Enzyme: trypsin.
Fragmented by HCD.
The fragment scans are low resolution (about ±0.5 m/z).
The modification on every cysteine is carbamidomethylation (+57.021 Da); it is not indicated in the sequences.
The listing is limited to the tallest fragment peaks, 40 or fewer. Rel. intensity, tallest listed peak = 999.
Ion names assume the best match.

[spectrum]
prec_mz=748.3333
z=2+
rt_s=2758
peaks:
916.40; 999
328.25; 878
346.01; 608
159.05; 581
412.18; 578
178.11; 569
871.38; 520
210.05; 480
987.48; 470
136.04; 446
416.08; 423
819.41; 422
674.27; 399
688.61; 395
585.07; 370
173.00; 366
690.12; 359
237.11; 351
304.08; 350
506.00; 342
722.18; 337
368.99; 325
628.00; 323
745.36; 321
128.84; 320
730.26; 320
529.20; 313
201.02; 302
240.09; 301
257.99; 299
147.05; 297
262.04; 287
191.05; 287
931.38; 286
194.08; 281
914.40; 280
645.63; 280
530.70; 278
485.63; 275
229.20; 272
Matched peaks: {"147.05": "y1+", "262.04": "y2+", "722.18": "y6+", "819.41": "y7+", "916.40": "y8+", "987.48": "y9+", "346.01": "b3+", "871.38": "b8+", "136.04": "immonium Y"}
Proposed sequence: DETYAPPPFSEDK 99%
Molecular formula: C67H94N14O25
Calculated mass: 1494.6515 Da
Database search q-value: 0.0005
Observed mass: 1494.652 Da
Residues whose order the peaks leave open: D1-T3, F9-E11